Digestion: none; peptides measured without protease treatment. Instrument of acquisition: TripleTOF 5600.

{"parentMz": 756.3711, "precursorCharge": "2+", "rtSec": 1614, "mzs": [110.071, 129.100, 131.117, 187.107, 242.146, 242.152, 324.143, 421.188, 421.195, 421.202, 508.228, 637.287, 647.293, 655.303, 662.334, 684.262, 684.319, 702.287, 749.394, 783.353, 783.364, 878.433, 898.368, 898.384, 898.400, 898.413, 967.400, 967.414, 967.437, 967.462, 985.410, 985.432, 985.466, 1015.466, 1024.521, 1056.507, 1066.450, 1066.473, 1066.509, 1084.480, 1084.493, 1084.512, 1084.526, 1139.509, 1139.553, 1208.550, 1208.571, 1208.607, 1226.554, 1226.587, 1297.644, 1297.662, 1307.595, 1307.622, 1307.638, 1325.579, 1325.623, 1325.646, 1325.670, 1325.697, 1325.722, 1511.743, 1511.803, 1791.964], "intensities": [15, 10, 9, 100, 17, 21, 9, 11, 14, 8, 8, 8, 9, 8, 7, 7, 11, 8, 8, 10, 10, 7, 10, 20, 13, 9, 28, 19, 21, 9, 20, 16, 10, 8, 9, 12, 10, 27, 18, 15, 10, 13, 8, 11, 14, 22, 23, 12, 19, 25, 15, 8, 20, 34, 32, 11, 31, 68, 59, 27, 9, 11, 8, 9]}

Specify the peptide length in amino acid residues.
14 residues.

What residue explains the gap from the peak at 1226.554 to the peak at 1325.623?
The gap comes to 99.069. The residue that fits is valine (V), residue mass 99.068.

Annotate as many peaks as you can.
| m/z | ion |
|---|---|
| 110.07 | imm H |
| 187.11 | y2 |
| 242.15 | b2 |
| 421.20 | int PWH |
| 508.23 | int PWHS |
| 655.30 | int PWHSF |
| 662.33 | b5 |
| 749.39 | b6 |
| 878.43 | b7-18 |
| 1024.52 | b9 |
| 1139.51 | b10 |
| 1208.55 | b11-18 |
| 1226.55 | b11 |
| 1297.64 | a12 |
| 1307.62 | b12-18 |
| 1325.62 | b12 |

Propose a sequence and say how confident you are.
1) LQPWHSFGADSVPA (high, 99%)

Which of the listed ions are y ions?
y2.